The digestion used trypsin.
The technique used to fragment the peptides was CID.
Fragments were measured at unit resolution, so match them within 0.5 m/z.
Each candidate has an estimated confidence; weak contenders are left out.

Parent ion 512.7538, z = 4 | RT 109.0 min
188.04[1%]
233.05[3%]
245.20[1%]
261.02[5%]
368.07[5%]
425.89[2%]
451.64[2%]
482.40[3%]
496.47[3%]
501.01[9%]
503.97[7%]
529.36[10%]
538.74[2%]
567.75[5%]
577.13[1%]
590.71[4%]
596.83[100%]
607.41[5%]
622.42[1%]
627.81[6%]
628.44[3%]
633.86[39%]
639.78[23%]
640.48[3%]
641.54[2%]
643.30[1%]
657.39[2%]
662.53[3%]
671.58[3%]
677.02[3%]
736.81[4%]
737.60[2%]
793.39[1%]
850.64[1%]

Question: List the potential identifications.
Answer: MESDLMQHIIDLDEGK[+8.0142]R[+10.0083] (0.99)

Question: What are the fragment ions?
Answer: 596.83 [y15(3+)], 633.86 [y16-18(3+)], 639.78 [y16(3+)], 529.36 [y13(3+)], 567.75 [y14(3+)], 607.41 [y10(2+)], 261.02 [b2], 736.81 [y12(2+)], 671.58 [y11(2+)], 482.40 [y8(2+)], 233.05 [a2], 662.53 [y11-18(2+)], 657.39 [b11(2+)]

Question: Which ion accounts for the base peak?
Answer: The ion y15(3+) accounts for m/z 596.83: the last 15 residues (SDLMQHIIDLDEGKR), charge 3+.